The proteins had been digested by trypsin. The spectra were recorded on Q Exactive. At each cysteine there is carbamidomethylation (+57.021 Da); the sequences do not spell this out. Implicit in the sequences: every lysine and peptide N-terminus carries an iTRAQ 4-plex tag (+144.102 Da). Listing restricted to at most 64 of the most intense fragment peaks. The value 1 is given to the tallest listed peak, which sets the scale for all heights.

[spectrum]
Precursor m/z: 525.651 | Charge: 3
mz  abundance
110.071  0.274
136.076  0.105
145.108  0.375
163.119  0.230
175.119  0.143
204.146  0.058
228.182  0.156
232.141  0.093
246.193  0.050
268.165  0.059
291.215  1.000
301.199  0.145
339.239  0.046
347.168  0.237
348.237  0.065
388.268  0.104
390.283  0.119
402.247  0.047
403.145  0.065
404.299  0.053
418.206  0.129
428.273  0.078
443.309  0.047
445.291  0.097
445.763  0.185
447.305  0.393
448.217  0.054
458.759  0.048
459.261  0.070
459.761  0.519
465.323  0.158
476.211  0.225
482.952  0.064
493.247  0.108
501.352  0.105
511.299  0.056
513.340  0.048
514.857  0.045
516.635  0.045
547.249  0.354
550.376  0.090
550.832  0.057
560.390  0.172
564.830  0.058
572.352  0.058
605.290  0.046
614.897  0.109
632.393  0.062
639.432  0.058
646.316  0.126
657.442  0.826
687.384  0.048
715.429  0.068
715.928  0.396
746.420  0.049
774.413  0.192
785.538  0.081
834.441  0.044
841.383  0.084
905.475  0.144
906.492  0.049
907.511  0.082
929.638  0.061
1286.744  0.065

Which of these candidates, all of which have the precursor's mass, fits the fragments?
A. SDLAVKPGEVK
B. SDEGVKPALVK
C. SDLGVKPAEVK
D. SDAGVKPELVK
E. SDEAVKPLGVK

E. Matched b and y ion counts: 5 for A, 7 for B, 5 for C, 6 for D and 17 for E.

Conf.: secure
Peaks accounted for: {"291.215": "y(1)", "390.283": "y(2)", "447.305": "y(3)", "560.390": "y(4)", "657.442": "y(5)", "929.638": "y(6)", "465.323": "y(6)^2", "514.857": "y(7)^2", "550.376": "y(8)^2", "614.897": "y(9)^2", "232.141": "b(1)", "347.168": "b(2)", "476.211": "b(3)", "547.249": "b(4)", "646.316": "b(5)", "459.761": "b(6)^2", "564.830": "b(8)^2", "204.146": "a(1)", "448.217": "a(3)", "268.165": "internal PLG", "443.309": "internal AVK", "572.352": "internal EAVK", "145.108": "intact tag"}